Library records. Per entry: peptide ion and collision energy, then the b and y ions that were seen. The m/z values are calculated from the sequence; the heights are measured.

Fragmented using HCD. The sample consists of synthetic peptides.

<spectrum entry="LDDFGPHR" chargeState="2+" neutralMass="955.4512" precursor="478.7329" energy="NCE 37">
<MZ>175.119 229.118 307.164 312.178 344.145 409.231 466.252 613.320 728.347 843.374</MZ>
<relInt>4899 2199 700 1100 2800 3798 8998 9999 6098 7597</relInt>
<label>"y1" "b2" "y5++" "y2" "b3" "y3" "y4" "y5" "y6" "y7"</label>
</spectrum>

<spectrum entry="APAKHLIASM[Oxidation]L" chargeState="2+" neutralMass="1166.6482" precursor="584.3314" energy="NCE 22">
<MZ>169.097 240.134 279.137 366.169 368.229 401.750 437.206 445.266 500.286 505.288 518.784 548.813 550.291 618.372 663.375 731.456 800.433 802.493 889.525 928.528 999.566</MZ>
<relInt>600 400 3000 3300 700 200 3999 800 700 400 9999 3401 1800 2199 500 6498 800 4399 1899 400 1000</relInt>
<label>"b2" "b3" "y2" "y3" "b4" "b8++" "y4" "b9++" "y9++" "b5" "b10++" "y10++" "y5" "b6" "y6" "b7" "y7" "b8" "b9" "y8" "y9"</label>
</spectrum>

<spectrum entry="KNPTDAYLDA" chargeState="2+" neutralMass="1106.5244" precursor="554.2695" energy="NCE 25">
<MZ>205.082 243.145 318.166 395.690 441.246 452.232 481.229 509.746 556.273 627.310 790.373 865.394 903.457 1018.484</MZ>
<relInt>8598 700 1400 1100 400 1000 200 900 600 4299 9999 400 6498 1200</relInt>
<label>"y2" "b2" "y3" "b7++" "b4" "b8++" "y4" "b9++" "b5" "b6" "b7" "y8" "b8" "b9"</label>
</spectrum>

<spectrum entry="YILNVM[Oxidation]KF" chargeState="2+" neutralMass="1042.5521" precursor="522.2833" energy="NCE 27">
<MZ>166.086 277.155 294.181 384.210 390.239 440.752 441.217 504.282 540.285 603.350 654.328 750.385 767.412 880.496</MZ>
<relInt>1400 4599 900 500 400 200 1200 300 1000 300 2700 500 9999 900</relInt>
<label>"y1" "b2" "y2" "y6++" "b3" "y7++" "y3" "b4" "y4" "b5" "y5" "b6" "y6" "y7"</label>
</spectrum>

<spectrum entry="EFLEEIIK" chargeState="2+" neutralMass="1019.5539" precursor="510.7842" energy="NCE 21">
<MZ>147.113 260.197 277.118 372.729 373.281 390.202 446.263 502.324 631.366 744.450 761.372 891.519</MZ>
<relInt>3501 4699 2099 5600 2900 300 400 6498 9999 5698 200 300</relInt>
<label>"y1" "y2" "b2" "y6++" "y3" "b3" "y7++" "y4" "y5" "y6" "b6" "y7"</label>
</spectrum>

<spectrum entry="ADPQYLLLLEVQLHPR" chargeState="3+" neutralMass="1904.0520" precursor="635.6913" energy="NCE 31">
<MZ>175.119 187.071 205.119 261.661 272.172 284.124 325.690 375.224 409.231 412.183 439.746 496.288 522.315 552.830 575.246 609.372 650.373 665.914 688.330 747.446 749.442 801.414 811.475 860.001 878.484 914.498 991.568 1104.652 1217.736 1330.821 1493.884</MZ>
<relInt>1200 3100 800 400 9999 100 400 2400 7299 300 1300 2099 5898 2400 800 2199 9198 1899 300 4099 7299 400 1200 2800 8700 200 6498 3798 2300 800 600</relInt>
<label>"y1" "b2" "y3++" "y4++" "y2" "b3" "y5++" "y6++" "y3" "b4" "y7++" "y8++" "y4" "y9++" "b5" "y10++" "y5" "y11++" "b6" "y12++" "y6" "b7" "y13++" "y14++" "y7" "b8" "y8" "y9" "y10" "y11" "y12"</label>
</spectrum>

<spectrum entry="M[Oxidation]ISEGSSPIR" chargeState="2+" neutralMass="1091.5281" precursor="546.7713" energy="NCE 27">
<MZ>175.119 261.127 348.159 385.256 416.712 472.288 477.201 534.223 559.320 616.341 745.384 832.416 945.500</MZ>
<relInt>300 3000 1100 700 100 600 400 100 600 2700 2099 9999 500</relInt>
<label>"y1" "b2" "b3" "y3" "y8++" "y4" "b4" "b5" "y5" "y6" "y7" "y8" "y9"</label>
</spectrum>

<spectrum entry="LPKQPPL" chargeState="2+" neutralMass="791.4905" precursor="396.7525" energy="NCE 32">
<MZ>132.102 211.144 229.155 282.679 326.207 331.205 339.239 340.211 454.266 467.298 564.350 582.361 679.414</MZ>
<relInt>400 300 4899 600 9999 200 300 5097 300 700 800 1000 1500</relInt>
<label>"y1" "b2" "y2" "b5++" "y3" "b6++" "b3" "y6++" "y4" "b4" "b5" "y5" "y6"</label>
</spectrum>

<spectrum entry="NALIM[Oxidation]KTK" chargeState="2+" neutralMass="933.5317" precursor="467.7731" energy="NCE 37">
<MZ>147.113 186.087 248.160 299.171 318.691 375.233 376.255 410.752 523.291 636.375 749.459 820.496</MZ>
<relInt>4399 9901 4499 6201 1400 2099 4799 1500 6098 9999 5898 900</relInt>
<label>"y1" "b2" "y2" "b3" "y5++" "y6++" "y3" "y7++" "y4" "y5" "y6" "y7"</label>
</spectrum>

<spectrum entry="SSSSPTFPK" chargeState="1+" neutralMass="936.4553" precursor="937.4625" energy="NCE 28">
<MZ>147.113 244.166 349.135 391.234 547.236 589.334 694.304 763.398</MZ>
<relInt>500 6699 700 4699 1800 9999 4499 1600</relInt>
<label>"y1" "y2" "b4" "y3" "b6" "y5" "b7" "y7"</label>
</spectrum>

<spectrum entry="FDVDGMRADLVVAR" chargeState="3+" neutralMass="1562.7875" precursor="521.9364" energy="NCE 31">
<MZ>175.119 246.156 263.103 345.224 362.171 444.293 450.275 515.795 544.306 557.377 601.819 651.353 672.404 708.867 1007.425</MZ>
<relInt>1300 200 3401 600 200 400 200 300 7001 700 6699 9999 200 7402 100</relInt>
<label>"y1" "y2" "b2" "y3" "b3" "y4" "y8++" "y9++" "y10++" "y5" "y11++" "y12++" "y6" "y13++" "b9"</label>
</spectrum>

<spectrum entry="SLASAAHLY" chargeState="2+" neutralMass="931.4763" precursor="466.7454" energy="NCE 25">
<MZ>182.081 201.123 272.160 295.165 359.193 366.687 432.224 503.261 574.298 661.330 732.367</MZ>
<relInt>600 4899 900 100 100 200 700 600 1000 3401 9999</relInt>
<label>"y1" "b2" "b3" "y2" "b4" "y7++" "y3" "y4" "y5" "y6" "y7"</label>
</spectrum>